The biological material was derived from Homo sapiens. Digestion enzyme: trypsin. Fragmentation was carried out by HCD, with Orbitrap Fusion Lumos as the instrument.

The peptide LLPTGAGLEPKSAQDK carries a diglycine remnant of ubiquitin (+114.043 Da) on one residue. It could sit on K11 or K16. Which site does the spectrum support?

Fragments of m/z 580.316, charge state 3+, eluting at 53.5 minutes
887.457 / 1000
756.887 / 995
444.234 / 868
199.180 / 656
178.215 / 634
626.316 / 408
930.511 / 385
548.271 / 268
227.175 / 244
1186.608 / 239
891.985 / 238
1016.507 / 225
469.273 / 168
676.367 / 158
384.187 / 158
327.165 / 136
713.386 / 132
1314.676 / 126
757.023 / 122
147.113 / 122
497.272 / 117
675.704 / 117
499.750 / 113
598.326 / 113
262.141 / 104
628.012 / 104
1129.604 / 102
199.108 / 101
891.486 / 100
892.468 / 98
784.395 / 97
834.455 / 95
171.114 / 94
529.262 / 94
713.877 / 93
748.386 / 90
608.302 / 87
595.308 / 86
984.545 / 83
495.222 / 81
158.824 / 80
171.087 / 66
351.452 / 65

The modified site is K11, giving LLPTGAGLEPK(+114.04)SAQDK. y1 at 147.113, y2 at 262.141 and y5 at 548.271 can be explained by K11 but not by K16.

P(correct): 99%
Assigned peaks:
147.113	y1
262.141	y2
548.271	y5
887.457	y7
444.234	y7(2+)
1016.507	y8
1129.604	y9
1186.608	y10
1314.676	y12
756.887	y14(2+)
227.175	b2
499.750	y8-18(2+)
748.386	y14-17(2+)
199.180	a2
171.114	int(GL)
199.108	int(PT)
327.165	int(PTGA)
384.187	int(PTGAG)
497.272	int(PTGAGL)